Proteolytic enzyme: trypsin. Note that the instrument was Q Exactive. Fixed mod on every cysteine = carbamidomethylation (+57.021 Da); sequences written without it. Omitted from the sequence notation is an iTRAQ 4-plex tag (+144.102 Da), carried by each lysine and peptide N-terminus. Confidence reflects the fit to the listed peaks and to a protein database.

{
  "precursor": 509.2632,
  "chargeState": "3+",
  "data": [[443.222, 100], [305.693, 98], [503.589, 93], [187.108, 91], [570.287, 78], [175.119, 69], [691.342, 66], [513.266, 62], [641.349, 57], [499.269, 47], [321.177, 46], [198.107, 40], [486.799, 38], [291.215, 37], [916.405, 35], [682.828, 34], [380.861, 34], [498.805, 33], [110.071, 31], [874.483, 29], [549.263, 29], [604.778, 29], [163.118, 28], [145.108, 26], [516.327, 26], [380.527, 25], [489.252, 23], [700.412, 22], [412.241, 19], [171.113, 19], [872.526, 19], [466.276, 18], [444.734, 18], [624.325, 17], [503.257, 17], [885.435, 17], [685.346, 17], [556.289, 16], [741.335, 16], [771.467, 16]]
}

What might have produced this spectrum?
RQPDCDKYR (0.98)

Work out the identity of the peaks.
145.108: intact tag | 175.119: y1 | 305.693: y3²⁺ | 321.177: b4²⁺ | 412.241: b2-NH3 | 443.222: y5²⁺ | 503.257: prec-H2O³⁺ | 503.589: prec-NH3³⁺ | 549.263: y7²⁺ | 604.778: y8-NH3²⁺ | 624.325: b4-NH3 | 641.349: b4 | 885.435: y5 | 916.405: b6

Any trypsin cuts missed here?
n = 2; after R1 and K7.